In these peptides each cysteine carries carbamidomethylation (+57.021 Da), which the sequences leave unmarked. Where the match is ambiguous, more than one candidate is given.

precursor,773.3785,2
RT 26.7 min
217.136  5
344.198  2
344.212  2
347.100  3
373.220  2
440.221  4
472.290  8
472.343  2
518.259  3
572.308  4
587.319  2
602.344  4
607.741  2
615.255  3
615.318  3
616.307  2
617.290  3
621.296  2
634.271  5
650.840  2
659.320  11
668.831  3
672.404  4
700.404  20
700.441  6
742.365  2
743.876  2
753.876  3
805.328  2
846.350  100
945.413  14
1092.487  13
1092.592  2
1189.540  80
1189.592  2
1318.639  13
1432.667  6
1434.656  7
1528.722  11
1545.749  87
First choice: IDKPFVPDNQCGR, probability 0.99
PTMs: only the fixed ones
Chemical formula: C66H104N20O21S
Calculated monoisotopic mass: 1544.7406 Da
Precursor error: +1.2 ppm
Share of listed intensity explained: 78%
Order taken from the database: P7-D8, N9-R13
Fragment matches:
| m/z | ion |
|---|---|
| 846.350 | y7 |
| 1545.749 | p |
| 1189.540 | y10 |
| 700.404 | b6 |
| 945.413 | y8 |
| 1092.487 | y9 |
| 659.320 | y11++ |
| 472.290 | int(KPFV) |
| 1432.667 | y12 |
| 634.271 | y5 |
| 672.404 | a6 |
| 344.198 | int(PFV) |
| 373.220 | int(KPF) |

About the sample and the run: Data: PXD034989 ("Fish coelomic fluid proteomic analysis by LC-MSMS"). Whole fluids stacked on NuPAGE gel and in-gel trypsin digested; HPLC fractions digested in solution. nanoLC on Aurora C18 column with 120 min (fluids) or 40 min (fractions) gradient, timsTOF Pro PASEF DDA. The digestion used trypsin. Analysis was carried out on timsTOF Pro.